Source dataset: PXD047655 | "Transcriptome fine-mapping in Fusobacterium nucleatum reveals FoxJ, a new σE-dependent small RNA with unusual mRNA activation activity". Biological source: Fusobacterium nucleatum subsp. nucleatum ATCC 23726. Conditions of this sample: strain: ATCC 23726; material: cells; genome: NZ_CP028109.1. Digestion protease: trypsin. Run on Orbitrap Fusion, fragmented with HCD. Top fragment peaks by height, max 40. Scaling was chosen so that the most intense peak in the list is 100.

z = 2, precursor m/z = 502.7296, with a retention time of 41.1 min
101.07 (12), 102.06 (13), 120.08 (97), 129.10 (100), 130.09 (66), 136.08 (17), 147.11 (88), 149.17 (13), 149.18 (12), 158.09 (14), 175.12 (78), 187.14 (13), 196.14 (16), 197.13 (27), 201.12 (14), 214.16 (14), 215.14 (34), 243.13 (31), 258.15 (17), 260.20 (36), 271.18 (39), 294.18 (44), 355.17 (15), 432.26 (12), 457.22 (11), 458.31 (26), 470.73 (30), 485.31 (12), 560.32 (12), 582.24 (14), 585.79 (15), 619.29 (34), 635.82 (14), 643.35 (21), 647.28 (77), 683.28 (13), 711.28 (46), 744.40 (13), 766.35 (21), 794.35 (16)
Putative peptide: M(ox)RDYEFK
Match probability: 98%
Mods: oxidation on M1
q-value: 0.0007
Protein: Leucine--tRNA ligase (leuS, Q8RIQ3)
Identified fragments: 102.06 = immonium E, 120.08 = immonium F, 129.10 = y(1)-H2O, 130.09 = y(1)-NH3, 136.08 = immonium Y, 147.11 = y(1), 294.18 = y(2), 355.17 = b(3)-CH4SO, 470.73 = precursor-CH4SO++, 582.24 = b(4), 647.28 = b(5)-CH4SO, 683.28 = a(5), 711.28 = b(5), 794.35 = b(6)-CH4SO